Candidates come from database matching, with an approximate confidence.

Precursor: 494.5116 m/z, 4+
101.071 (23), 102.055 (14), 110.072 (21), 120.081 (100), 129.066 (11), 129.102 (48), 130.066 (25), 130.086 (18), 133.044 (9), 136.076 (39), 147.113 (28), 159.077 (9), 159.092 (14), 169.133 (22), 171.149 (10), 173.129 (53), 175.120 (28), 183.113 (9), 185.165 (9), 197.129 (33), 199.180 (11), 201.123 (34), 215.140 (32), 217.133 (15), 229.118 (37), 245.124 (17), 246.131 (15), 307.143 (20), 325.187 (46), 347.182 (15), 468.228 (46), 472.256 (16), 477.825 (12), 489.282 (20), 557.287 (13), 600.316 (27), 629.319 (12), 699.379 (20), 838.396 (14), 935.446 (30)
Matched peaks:
147.11 y1 +K
307.14 y2 +C[Carbamidomethyl]
557.29 y4 +HL
838.40 y7 +SGH
935.45 y8 +P
468.23 y8++
197.13 b2 +PV
325.19 b3 +Q
472.26 b4 +F
600.32 b5 +Q
699.38 b6 +V
129.10 y1-H2O
130.09 y1-NH3
169.13 a2
201.12 int VE-CO
229.12 int VE
101.07 Q immonium
102.06 E immonium
110.07 H immonium
120.08 F immonium
133.04 C(cam) immonium
Best hit: PVQFQVVELPSGHHLC[Carbamidomethyl]K
Match probability: 0.99
Modifications: carbamidomethylation on C16 | Elemental formula: C89H139N25O24S | Theoretical neutral mass: 1974.0146 Da | Matched intensity: 63% | Cleavages seen: 10 of 16 | From protein: Nardilysin (NRDC, O43847) | Residues: 891-907 | Organism: Homo sapiens | Neutral mass: 1974.017 Da

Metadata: The sample under study is from Homo sapiens. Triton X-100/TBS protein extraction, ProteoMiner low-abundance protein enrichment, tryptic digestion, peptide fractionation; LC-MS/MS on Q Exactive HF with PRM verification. Experimental condition: material: colon tissue; method: LC-MS/MS, Q Exactive HF. Frag. method: HCD.